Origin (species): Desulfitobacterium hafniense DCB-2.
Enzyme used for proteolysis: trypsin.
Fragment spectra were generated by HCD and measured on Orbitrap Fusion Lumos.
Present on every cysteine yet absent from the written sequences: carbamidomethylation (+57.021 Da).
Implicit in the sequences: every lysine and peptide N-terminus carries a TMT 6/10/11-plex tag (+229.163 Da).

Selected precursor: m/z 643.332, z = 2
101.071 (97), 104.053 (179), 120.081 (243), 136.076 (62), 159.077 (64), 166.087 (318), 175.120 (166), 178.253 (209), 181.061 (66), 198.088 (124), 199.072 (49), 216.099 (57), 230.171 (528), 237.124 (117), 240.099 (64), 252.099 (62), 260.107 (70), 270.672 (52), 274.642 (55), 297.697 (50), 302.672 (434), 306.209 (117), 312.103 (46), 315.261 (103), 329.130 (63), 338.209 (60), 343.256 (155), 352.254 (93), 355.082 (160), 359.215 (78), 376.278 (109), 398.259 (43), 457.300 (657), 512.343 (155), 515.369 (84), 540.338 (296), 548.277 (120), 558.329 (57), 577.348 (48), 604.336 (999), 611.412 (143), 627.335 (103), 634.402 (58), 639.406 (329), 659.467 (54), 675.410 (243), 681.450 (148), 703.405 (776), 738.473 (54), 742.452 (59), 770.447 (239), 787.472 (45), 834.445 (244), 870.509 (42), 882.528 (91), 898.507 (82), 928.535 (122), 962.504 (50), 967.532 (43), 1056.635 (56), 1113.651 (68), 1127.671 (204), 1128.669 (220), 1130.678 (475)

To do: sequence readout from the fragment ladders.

A precursor at m/z 643.332 with charge 2+ means a neutral mass of 1284.649 Da.

b fragments, read from the N-terminus, starting with one proton (1.007):
b1 343.256: +342.249 = L/I with the terminal +229.16
b2 457.300: +114.044 = N
b3 604.336: +147.036 = M(+15.99)
b4 703.405: +99.069 = V
b5 834.445: +131.040 = M
b6 962.504: +128.059 = Q
Going from the last b ion to the whole peptide (MH+ minus water): 305.14 = a gap of unknown composition

That gives LNM[+15.9949]VMQ<305.14>; these steps do not settle the rest. L = Leu or Ile.

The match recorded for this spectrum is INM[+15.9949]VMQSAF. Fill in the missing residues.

SAF accounts for the 305.14 gap (calc. 305.138).
Its calculated mass is 1284.641 Da, and the precursor gives 1284.649.

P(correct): 99%
Peak identities:
* 101.071 = Imm-Q
* 104.053 = Imm-M
* 120.081 = Imm-F
* 166.087 = y1
* 230.171 = whole tag
* 237.124 = y2
* 315.261 = a1
* 343.256 = b1
* 457.300 = b2
* 540.338 = b3-CH4SO
* 604.336 = b3
* 639.406 = b4-CH4SO
* 675.410 = a4
* 703.405 = b4
* 770.447 = b5-CH4SO
* 834.445 = b5
* 898.507 = b6-CH4SO
* 962.504 = b6